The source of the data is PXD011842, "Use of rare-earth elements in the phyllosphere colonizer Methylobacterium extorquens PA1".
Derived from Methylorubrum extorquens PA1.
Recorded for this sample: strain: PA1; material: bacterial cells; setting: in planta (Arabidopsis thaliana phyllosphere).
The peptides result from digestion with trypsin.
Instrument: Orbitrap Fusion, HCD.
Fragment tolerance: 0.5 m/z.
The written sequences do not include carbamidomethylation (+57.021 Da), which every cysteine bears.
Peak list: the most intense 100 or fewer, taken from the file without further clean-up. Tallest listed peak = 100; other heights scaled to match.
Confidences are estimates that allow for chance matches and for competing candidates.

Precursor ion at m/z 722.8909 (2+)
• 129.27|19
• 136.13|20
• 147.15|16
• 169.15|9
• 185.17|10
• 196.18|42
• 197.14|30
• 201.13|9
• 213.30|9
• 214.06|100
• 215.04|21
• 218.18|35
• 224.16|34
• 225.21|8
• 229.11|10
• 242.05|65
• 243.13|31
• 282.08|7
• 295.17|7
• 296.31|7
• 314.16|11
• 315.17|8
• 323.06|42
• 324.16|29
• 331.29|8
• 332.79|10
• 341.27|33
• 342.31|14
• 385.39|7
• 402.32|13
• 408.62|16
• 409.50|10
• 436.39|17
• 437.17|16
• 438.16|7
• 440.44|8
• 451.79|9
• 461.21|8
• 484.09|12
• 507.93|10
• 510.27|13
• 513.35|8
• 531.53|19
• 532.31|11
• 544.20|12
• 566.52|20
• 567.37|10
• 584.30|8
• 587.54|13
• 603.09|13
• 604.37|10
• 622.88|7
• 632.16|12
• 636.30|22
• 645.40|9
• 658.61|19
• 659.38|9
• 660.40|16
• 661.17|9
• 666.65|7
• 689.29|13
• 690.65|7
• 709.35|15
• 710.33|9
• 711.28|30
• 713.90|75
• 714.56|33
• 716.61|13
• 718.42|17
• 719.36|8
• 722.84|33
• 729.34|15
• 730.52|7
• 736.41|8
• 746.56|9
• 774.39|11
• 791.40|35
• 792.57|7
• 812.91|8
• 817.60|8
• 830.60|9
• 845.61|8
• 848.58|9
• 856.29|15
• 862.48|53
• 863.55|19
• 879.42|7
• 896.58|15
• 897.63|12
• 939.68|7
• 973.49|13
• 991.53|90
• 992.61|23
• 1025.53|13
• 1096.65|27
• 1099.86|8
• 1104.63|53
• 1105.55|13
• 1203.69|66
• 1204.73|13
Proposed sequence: QIVIEAMEEAIAK (prob. 0.99)
PTMs: none | Theoretical neutral mass: 1443.7643 Da | Bonds covered: 10 of 12 | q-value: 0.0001 | Source protein: Transcription termination/antitermination protein NusA (nusA, A0A2N9AQV6) | Neutral mass: 1443.767 Da | Order taken from the database: Q1-I2
Fragment ions: 147.15 y1, 218.18 y2, 331.29 y3, 402.32 y4, 660.40 y6, 791.40 y7, 862.48 y8, 991.53 y9, 1104.63 y10, 1203.69 y11, 242.05 b2, 341.27 b3, 201.13 y2-NH3, 385.39 y4-NH3, 513.35 y5-H2O, 774.39 y7-NH3, 973.49 y9-H2O, 224.16 b2-H2O, 436.39 b4-H2O, 896.58 b8-H2O, 1025.53 b9-H2O, 1096.65 b10-H2O, 214.06 a2, 713.90 precursor-H2O^2, 792.57 y7 13C, 863.55 y8 13C, 992.61 y9 13C, 1105.55 y10 13C, 1204.73 y11 13C